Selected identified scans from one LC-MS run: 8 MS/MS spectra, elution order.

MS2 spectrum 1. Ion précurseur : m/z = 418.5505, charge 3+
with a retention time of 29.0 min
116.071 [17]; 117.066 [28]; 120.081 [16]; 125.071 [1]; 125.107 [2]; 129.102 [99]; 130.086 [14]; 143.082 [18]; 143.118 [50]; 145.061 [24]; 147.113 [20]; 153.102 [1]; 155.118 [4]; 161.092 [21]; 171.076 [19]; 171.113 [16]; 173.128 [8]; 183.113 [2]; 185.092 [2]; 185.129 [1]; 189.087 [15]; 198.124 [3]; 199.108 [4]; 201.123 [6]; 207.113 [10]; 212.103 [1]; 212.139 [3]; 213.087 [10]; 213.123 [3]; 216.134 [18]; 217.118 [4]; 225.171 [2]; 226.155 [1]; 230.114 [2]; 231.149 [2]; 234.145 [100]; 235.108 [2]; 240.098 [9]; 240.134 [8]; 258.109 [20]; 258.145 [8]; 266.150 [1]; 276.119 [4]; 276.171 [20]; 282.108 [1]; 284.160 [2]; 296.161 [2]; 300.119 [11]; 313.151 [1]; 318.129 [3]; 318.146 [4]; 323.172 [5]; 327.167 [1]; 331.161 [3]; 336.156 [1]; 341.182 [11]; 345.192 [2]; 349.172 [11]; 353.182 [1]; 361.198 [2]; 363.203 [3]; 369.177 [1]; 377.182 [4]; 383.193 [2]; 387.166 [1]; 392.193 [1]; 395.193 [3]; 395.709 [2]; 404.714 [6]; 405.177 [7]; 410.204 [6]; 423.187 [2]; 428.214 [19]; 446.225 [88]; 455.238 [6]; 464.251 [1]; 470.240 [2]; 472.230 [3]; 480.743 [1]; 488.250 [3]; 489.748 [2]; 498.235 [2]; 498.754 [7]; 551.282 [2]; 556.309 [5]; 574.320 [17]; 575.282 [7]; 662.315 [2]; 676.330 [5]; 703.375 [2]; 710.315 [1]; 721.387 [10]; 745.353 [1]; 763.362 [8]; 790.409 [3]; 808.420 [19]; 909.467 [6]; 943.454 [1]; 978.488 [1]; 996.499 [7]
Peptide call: SGLSTSFKPDSK
Estimated probability: 99%
Mods: none
Molecular formula: C54H88N14O20
Intensity explained: 85%
Protein match: rRNA N-glycosylase (BVRB_4g097610, A0A0J8E469)
Protein positions: 218-229
Residues the ladder does not order: S1-G2
Annotation:
mz,ion
234.145,y2+
129.102,y1-H2O+
446.225,b5+
143.118,int. GL-CO
117.066,a2+
145.061,b2+
161.092,int. ST-CO
276.171,int. FK
147.113,y1+
258.109,int. STS-H2O
171.076,int. ST-H2O
808.420,b8+
428.214,b5-H2O+
216.134,y2-H2O+
574.320,y5+
171.113,int. GL
120.081,F immonium
189.087,int. ST
130.086,y1-NH3+
300.119,int. PDS
341.182,int. KPD
349.172,y3+
207.113,int. SF-CO
213.087,int. PD
721.387,y6+
173.128,int. LS-CO
240.134,b3-H2O+
258.145,b3+
996.499,y9+
498.754,y9++
404.714,b8++
201.123,int. LS
455.238,y8++
909.467,y8+
556.309,y5-H2O+
276.119,int. STS
318.146,int. TSF-H2O
217.118,y2-NH3+
363.203,int. SFK
331.161,y3-H2O+
790.409,b8-H2O+
488.250,int. FKPD
183.113,int. LS-H2O
185.092,int. PD-CO
235.108,int. SF
423.187,int. STSF
703.375,y6-H2O+
361.198,y6++
662.315,b7-H2O+
345.192,int. SFK-H2O
489.748,y9-H2O++
395.709,b8-H2O++
226.155,int. KP
327.167,b4-H2O+
978.488,y9-H2O+
336.156,int. TSF
282.108,int. PDS-H2O
464.251,int. TSFK

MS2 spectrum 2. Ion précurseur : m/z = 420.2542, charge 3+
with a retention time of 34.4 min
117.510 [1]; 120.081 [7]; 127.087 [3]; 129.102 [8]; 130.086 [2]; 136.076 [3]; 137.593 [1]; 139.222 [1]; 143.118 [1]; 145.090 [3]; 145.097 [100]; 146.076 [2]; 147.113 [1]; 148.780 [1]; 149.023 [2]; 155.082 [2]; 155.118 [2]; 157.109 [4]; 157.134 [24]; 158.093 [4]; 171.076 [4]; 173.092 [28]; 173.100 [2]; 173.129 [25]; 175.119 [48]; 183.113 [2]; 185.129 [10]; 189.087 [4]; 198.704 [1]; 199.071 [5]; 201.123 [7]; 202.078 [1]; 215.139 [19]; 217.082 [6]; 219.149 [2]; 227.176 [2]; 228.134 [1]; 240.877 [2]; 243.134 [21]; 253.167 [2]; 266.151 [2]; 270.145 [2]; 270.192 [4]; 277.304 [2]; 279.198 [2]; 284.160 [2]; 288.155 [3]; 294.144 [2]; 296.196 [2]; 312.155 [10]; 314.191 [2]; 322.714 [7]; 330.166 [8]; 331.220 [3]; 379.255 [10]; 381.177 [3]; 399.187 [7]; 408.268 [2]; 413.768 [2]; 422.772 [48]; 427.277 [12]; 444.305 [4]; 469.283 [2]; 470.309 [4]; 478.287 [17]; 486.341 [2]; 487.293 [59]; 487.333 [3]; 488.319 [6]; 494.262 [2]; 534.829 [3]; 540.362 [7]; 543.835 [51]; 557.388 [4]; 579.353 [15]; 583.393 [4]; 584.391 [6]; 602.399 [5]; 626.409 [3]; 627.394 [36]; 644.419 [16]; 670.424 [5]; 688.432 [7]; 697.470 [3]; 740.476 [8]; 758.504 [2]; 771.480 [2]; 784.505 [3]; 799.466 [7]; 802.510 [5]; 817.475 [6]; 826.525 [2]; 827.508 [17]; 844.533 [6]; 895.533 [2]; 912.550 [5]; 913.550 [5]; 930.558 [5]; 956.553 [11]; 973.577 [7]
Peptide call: TAIESISILRR
Estimated probability: 99%
Mods: none
Molecular formula: C54H99N17O17
Intensity explained: 81%
Protein match: PCI domain-containing protein (BVRB_5g105640, A0A0J8CI37)
Protein positions: 20-30
Residues the ladder does not order: none
Annotation:
mz,ion
145.097,a2+
487.293,y8++
543.835,y9++
422.772,y7++
175.119,y1+
627.394,y5-NH3+
173.092,b2+
173.129,int. SI-CO
157.134,int. AI-CO
243.134,int. IE
215.139,int. IE-CO
478.287,y8-H2O++
827.508,y7-NH3+
644.419,y5+
579.353,y10++
427.277,y3-NH3+
956.553,y8-NH3+
185.129,int. AI
379.255,y6++
312.155,int. IES-H2O
330.166,int. IES
740.476,y6-NH3+
540.362,y4-NH3+
201.123,int. SI
322.714,y5++
973.577,y8+
844.533,y7+
217.082,int. ES
199.071,int. ES-H2O
444.305,y3+
270.192,int. LR
157.109,y1-H2O+
189.087,int. ES-CO
557.388,y4+
158.093,y1-NH3+
470.309,int. SILR
288.155,int. SIS
626.409,y5-H2O+
331.220,y2+
534.829,y9-H2O++
270.145,int. SIS-H2O
314.191,y2-NH3+
826.525,y7-H2O+
413.768,y7-H2O++
227.176,int. IL
279.198,y4++
183.113,int. SI-H2O
155.082,b2-H2O+

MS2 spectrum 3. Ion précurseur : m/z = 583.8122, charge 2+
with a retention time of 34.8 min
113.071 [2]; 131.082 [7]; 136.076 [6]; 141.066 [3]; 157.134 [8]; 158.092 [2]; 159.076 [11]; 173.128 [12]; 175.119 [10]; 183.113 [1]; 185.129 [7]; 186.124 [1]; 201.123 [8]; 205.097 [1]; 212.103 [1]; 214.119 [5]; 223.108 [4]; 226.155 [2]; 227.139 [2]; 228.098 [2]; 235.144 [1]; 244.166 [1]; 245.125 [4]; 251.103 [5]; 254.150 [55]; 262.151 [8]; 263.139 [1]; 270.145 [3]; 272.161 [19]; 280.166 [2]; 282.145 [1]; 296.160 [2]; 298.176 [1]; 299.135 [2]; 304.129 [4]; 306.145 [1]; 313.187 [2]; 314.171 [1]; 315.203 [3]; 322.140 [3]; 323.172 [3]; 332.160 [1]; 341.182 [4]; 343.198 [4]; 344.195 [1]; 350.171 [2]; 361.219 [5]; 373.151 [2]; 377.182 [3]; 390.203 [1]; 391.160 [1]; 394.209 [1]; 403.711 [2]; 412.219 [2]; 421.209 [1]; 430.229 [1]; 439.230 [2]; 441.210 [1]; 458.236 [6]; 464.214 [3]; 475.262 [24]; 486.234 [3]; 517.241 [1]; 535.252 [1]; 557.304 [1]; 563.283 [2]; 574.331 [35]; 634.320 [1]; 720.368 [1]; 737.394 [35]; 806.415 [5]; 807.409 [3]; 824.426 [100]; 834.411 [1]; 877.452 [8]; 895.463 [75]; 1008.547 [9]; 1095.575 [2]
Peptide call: ASLASYVNVSR
Estimated probability: 99%
Mods: none
Molecular formula: C50H83N15O17
Intensity explained: 91%
Protein match: Elongation factor 1-delta (O81918)
Protein positions: 46-56
Residues the ladder does not order: none
Annotation:
mz,ion
824.426,y7+
895.463,y8+
254.150,b3-H2O+
574.331,y5+
737.394,y6+
475.262,y4+
272.161,b3+
173.128,int. SL-CO
159.076,b2+
175.119,y1+
1008.547,y9+
262.151,y2+
157.134,int. LA-CO
877.452,y8-H2O+
201.123,int. SL
185.129,int. LA
131.082,a2+
458.236,y4-NH3+
136.076,Y immonium
361.219,y3+
214.119,int. VN
251.103,int. SY
343.198,b4+
223.108,int. SY-CO
245.125,y2-NH3+
304.129,int. ASY-H2O
377.182,int. YVN
141.066,b2-H2O+
315.203,a4+
464.214,int. SYVN
322.140,int. ASY
439.230,y8-H2O++
412.219,b5-H2O+
313.187,int. VNV
350.171,int. SYV
158.092,y1-NH3+
403.711,y7-H2O++
1095.575,y10+
186.124,int. VN-CO
235.144,int. YV-CO
183.113,int. SL-H2O
344.195,y3-NH3+
263.139,int. YV
557.304,y5-NH3+
421.209,int. ASYV
720.368,y6-NH3+
332.160,int. SYV-H2O
244.166,a3+
430.229,b5+

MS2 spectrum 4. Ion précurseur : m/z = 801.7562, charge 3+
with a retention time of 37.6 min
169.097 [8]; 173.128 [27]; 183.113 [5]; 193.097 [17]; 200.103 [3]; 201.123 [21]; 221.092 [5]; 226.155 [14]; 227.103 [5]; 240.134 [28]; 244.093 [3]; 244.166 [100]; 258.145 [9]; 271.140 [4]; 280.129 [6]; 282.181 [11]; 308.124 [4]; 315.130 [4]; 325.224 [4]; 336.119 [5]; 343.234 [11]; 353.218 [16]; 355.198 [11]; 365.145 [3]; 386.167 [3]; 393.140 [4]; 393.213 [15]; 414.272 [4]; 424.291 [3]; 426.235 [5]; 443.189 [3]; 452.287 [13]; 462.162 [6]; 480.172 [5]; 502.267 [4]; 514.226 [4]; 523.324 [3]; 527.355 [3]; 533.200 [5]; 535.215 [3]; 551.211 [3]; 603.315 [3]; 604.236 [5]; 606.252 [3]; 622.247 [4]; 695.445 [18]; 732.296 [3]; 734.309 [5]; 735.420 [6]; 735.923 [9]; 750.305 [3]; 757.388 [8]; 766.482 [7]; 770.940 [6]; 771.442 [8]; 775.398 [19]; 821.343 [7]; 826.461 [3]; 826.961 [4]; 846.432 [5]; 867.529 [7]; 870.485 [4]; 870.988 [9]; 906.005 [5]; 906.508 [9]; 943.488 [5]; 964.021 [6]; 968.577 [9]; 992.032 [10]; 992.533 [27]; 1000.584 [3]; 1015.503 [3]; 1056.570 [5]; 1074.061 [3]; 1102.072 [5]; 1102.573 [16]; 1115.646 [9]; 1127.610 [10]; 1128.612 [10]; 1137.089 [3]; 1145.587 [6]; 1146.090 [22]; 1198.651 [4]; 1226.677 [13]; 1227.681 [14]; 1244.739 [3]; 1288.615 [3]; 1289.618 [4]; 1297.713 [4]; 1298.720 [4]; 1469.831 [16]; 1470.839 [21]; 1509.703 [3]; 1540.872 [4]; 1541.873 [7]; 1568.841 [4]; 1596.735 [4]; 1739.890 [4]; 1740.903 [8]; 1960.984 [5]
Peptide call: ISGYGDAAQAPEKFTTAPALAVPK
Estimated probability: 99%
Mods: none
Molecular formula: C109H171N27O34
Intensity explained: 59%
Protein match: Acetyl-CoA C-acetyltransferase (BVRB_9g206140, A0A0J8EH11)
Protein positions: 288-311
Residues the ladder does not order: G5-D6, A8-Q9, P11-K13, P18-A19, P23-K24
Annotation:
mz,ion
244.166,y2+
240.134,b3-H2O+
173.128,a2+
1470.839,y14+ 13C
201.123,b2+
695.445,y7+
353.218,int. APAL
1469.831,y14+
226.155,y2-H2O+
452.287,int. PALAV
282.181,int. PAL
355.198,int. PEK
343.234,y3+
992.032,y20++
735.923,y14++ 13C
906.508,y18++ 13C
968.577,y10+
258.145,b3+
1115.646,y11+
771.442,y15++ 13C
867.529,y9+
1541.873,y15+ 13C
766.482,y8+
770.940,y15++
1145.587,y23++
735.420,y14++
906.005,y18++
1102.072,y22++
183.113,b2-H2O+
336.119,int. YGD
426.235,int. APEK
271.140,int. AAQ
414.272,y4+
502.267,int. PEKF
826.961,y16-NH3++ 13C
1540.872,y15+
315.130,int. GDAA
325.224,y3-H2O+
1289.618,b13+ 13C
870.485,y17++
393.140,int. GYGD
308.124,int. SGY
1288.615,b13+
244.093,int. GDA
365.145,int. SGYG
603.315,int. PEKFT
527.355,y5+
386.167,int. DAAQ
826.461,y16-NH3++

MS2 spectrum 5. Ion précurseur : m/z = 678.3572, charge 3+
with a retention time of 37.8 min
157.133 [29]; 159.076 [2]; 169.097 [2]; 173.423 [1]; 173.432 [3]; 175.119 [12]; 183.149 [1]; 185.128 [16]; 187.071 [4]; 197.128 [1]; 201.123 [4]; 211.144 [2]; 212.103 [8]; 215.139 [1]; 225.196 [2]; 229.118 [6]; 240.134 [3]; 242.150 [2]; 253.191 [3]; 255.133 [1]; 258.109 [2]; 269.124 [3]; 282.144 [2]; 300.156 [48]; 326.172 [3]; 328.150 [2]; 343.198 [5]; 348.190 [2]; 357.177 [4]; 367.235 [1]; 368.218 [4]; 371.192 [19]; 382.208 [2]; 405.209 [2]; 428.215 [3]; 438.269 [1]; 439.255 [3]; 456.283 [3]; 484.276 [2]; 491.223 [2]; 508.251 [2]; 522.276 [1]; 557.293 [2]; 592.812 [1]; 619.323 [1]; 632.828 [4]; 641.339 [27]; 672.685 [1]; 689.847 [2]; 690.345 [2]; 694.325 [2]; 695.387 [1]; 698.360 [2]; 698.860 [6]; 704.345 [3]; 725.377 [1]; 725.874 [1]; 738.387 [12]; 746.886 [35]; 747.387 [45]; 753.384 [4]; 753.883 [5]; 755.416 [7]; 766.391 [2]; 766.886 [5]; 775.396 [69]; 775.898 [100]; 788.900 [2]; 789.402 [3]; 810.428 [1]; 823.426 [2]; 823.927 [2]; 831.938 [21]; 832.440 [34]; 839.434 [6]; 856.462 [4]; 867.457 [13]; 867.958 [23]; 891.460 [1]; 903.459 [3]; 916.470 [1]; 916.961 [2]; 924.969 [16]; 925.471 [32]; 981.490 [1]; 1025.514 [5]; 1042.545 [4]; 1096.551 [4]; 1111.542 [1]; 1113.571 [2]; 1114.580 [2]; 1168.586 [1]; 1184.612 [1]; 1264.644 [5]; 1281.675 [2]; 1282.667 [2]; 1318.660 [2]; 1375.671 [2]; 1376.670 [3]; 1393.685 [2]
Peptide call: ALDALGPNPAAWTPPRTER
Estimated probability: 99%
Mods: none
Molecular formula: C90H141N27O27
Intensity explained: 88%
Protein match: Pectinesterase (BVRB_1g020730, A0A0J8BEJ9)
Protein positions: 185-203
Residues the ladder does not order: A1-L2, P14-R16, T17-E18
Annotation:
mz,ion
775.898,y14++ 13C
775.396,y14++
300.156,b3+
747.387,y13++ 13C
746.886,y13++
832.440,y15++ 13C
925.471,y17++ 13C
157.133,a2+
641.339,y11++
867.958,y16++ 13C
831.938,y15++
371.192,b4+
924.969,y17++
185.128,b2+
867.457,y16++
738.387,y6-NH3+
175.119,y1+
212.103,int. PN
755.416,y6+
839.434,y7-NH3+
229.118,int. LD
766.886,y14-NH3++
1264.644,y11-NH3+
1025.514,y8-NH3+
343.198,a4+
856.462,y7+
1042.545,y8+
201.123,int. LD-CO
357.177,int. DALG
1096.551,y9-NH3+
632.828,y11-NH3++
187.071,int. DA
240.134,int. PAA
903.459,b10-NH3+
456.283,a5+
269.124,int. GPN
690.345,y12-NH3++ 13C
1282.667,y11+ 13C
689.847,y12-NH3++
405.209,y3+
823.927,y15-NH3++ 13C
557.293,y9++
1114.580,y9+ 13C
766.391,y14-H2O++
484.276,b5+
1113.571,y9+
823.426,y15-NH3++
282.144,b3-H2O+
1281.675,y11+
242.150,int. ALG
159.076,int. DA-CO
169.097,int. PA
382.208,int. LGPN
698.360,y12++
672.685,p-NH3+++
1184.612,y10+
592.812,y10++

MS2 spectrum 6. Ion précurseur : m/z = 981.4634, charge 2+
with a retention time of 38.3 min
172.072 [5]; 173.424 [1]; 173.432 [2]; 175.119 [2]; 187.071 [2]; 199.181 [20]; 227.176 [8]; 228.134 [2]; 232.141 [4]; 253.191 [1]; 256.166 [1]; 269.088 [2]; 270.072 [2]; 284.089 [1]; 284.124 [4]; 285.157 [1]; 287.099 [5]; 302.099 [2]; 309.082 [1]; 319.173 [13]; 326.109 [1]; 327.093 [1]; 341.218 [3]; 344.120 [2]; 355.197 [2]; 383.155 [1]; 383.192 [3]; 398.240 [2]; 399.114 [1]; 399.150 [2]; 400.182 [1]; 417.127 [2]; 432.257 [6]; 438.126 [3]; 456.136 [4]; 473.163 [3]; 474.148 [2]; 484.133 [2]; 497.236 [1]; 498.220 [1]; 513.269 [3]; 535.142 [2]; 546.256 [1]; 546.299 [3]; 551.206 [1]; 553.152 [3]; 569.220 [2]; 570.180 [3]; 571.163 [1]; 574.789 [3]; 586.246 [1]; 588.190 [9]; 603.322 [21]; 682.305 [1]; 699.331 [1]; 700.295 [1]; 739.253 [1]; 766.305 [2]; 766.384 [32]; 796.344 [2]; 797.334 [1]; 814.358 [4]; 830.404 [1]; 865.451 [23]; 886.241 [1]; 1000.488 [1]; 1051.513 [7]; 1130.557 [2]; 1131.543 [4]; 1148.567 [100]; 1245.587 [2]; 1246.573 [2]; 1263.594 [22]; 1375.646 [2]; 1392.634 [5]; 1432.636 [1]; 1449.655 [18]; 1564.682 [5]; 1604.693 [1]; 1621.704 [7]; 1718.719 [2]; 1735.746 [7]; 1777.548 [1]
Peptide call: LINGDGEDPADVYGNISGR
Estimated probability: 99%
Mods: none
Molecular formula: C82H128N24O32
Intensity explained: 85%
Residues the ladder does not order: A10-D11
Annotation:
mz,ion
1148.567,y11+
766.384,y7+
865.451,y8+
1263.594,y12+
603.322,y6+
199.181,a2+
1449.655,y14+
319.173,y3+
227.176,b2+
1735.746,y17+
1621.704,y16+
1051.513,y10+
432.257,y4+
172.072,int. NG
1564.682,y15+
287.099,int. NGD
1392.634,y13+
284.124,int. DPA
232.141,y2+
1131.543,y11-NH3+
814.358,b8+
574.789,y11++
546.299,y5+
341.218,b3+
513.269,b5+
383.192,int. PADV
175.119,y1+
1130.557,y11-H2O+
417.127,int. DGED
1718.719,y17-NH3+
302.099,int. DGE
399.150,int. GEDP
1246.573,y12-NH3+
344.120,int. NGDG
398.240,b4+
1245.587,y12-H2O+
187.071,int. GE
228.134,int. IN
796.344,b8-H2O+
285.157,int. ING
699.331,b7+
400.182,int. INGD
546.256,int. PADVY
797.334,b8-NH3+
1604.693,y16-NH3+
284.089,int. DGE-H2O
1432.636,y14-NH3+
682.305,b7-NH3+

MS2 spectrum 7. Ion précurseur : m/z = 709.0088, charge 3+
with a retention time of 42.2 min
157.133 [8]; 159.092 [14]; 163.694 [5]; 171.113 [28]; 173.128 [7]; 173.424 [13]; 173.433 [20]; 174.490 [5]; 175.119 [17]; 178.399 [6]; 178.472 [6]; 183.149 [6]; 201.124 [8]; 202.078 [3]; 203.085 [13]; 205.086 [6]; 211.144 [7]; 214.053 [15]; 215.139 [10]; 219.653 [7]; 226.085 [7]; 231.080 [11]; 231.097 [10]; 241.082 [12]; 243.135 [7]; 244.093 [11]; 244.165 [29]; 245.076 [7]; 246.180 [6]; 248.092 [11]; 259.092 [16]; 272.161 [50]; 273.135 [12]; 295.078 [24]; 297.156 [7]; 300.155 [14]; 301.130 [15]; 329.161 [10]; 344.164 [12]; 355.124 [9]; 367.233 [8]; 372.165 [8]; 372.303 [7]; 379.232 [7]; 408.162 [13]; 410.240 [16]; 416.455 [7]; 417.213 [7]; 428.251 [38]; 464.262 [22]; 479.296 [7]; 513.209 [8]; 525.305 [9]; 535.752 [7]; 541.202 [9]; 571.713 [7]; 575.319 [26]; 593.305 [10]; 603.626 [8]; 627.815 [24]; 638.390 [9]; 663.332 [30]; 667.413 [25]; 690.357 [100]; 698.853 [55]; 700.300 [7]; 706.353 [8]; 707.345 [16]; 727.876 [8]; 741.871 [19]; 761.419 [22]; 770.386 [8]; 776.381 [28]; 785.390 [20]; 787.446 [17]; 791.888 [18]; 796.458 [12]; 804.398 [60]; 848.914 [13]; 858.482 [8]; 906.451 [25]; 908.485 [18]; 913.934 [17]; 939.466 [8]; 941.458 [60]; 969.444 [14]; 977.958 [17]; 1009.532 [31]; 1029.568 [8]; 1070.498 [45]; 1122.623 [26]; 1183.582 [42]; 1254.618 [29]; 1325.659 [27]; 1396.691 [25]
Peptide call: GIEENWAAALEHNPEAFAR
Estimated probability: 99%
Mods: none
Molecular formula: C94H137N27O30
Intensity explained: 52%
Protein match: DNA damage-inducible protein 1 (BVRB_4g091100, A0A0J8F9V0)
Protein positions: 177-195
Residues the ladder does not order: G1-I2, A16-A18
Annotation:
mz,ion
690.357,y6+
941.458,y8+
804.398,y7+
698.853,y13++
272.161,a3+
1070.498,y9+
1183.582,y10+
663.332,y12++
1254.618,y11+
171.113,b2+
1325.659,y12+
1396.691,y13+
627.815,y11++
464.262,y4+
791.888,y14++
977.958,y17++
175.119,y1+
259.092,int. EE
301.130,int. NW
159.092,W immonium
969.444,y17-NH3++
300.155,b3+
848.914,y15++
273.135,int. NW-CO
241.082,int. EE-H2O
244.093,int. EN
231.097,int. EE-CO
593.305,y5+
329.161,int. WAA
215.139,int. IE-CO
372.165,int. NWA
297.156,y5++
243.135,int. IE
535.752,y9++

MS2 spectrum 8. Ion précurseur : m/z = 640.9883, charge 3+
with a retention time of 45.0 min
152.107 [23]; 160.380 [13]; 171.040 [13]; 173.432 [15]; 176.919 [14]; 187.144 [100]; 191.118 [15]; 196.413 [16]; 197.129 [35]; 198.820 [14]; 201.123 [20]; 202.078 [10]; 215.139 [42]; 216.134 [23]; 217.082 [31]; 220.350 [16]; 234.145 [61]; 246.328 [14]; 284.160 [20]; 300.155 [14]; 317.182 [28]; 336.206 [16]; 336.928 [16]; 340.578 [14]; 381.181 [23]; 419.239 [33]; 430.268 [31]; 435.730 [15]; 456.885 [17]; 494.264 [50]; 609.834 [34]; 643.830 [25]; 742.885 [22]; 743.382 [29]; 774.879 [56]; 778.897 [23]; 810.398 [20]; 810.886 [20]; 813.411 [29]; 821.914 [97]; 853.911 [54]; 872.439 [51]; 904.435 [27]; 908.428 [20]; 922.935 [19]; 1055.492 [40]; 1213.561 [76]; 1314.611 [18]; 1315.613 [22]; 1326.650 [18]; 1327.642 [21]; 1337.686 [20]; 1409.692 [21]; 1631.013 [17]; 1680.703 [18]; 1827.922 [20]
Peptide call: LTSAFDFNRFLDLM(ox)SK
Estimated probability: 99%
Mods: oxidation on M14
Molecular formula: C87H133N21O26S
Intensity explained: 50%
Protein match: EF-hand domain-containing protein (BVRB_3g055710, A0A0J8CV90)
Protein positions: 58-73
Residues the ladder does not order: F5-D6, F7-D12, S15-K16
Annotation:
mz,ion
187.144,a2+
821.914,y14-CH4SO++
234.145,y2+
774.879,y12++
853.911,y14++
872.439,y15-CH4SO++
494.264,y4+
215.139,b2+
197.129,b2-H2O+
430.268,y4-CH4SO+
317.182,y3-CH4SO+
904.435,y15++
643.830,y10++
216.134,y2-H2O+
381.181,y3+
1409.692,b12-H2O+
284.160,b3-H2O+
1337.686,y11-CH4SO+
810.398,y13++

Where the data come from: The proteins had been digested by trypsin. Measured on Orbitrap Fusion (HCD).